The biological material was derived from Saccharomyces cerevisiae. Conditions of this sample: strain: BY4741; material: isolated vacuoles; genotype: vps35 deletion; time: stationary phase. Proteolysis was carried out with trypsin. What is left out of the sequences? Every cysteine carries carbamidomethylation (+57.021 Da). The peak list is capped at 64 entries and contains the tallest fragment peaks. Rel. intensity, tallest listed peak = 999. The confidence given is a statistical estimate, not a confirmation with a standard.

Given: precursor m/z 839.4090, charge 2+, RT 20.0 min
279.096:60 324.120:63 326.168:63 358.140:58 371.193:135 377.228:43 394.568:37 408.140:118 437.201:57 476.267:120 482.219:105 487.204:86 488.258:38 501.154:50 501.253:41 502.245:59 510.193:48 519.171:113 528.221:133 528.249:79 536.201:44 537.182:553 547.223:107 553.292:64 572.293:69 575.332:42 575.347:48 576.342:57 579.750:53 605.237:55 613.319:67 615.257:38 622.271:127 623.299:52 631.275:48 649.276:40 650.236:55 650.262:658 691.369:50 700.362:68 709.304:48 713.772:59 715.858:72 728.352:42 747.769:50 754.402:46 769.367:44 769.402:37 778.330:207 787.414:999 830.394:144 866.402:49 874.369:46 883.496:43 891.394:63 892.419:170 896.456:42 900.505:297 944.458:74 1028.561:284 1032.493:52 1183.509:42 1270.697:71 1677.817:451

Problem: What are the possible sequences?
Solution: YDEEIQLPDVSELK, 99%

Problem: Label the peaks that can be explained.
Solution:
- 279.096: b2
- 326.168: internal-LPD
- 371.193: internal-EIQ
- 408.140: b3
- 476.267: y4
- 487.204: internal-DEEI
- 519.171: b4-H2O
- 537.182: b4
- 575.347: y5
- 622.271: a5
- 650.262: b5
- 691.369: y12-H2O(2+)
- 700.362: y12(2+)
- 769.402: y7-H2O
- 778.330: b6
- 787.414: y7
- 830.394: precursor-H2O(2+)
- 874.369: b7-NH3
- 883.496: y8-NH3
- 891.394: b7
- 900.505: y8
- 1028.561: y9
- 1270.697: y11
- 1677.817: precursor

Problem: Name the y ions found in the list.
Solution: y4, y5, y7, y8, y9, y11 and y12.

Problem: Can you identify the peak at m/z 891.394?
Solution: That peak, m/z 891.394, is b7: the first 7 residues (YDEEIQL), charge 1+.

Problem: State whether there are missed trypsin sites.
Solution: Zero.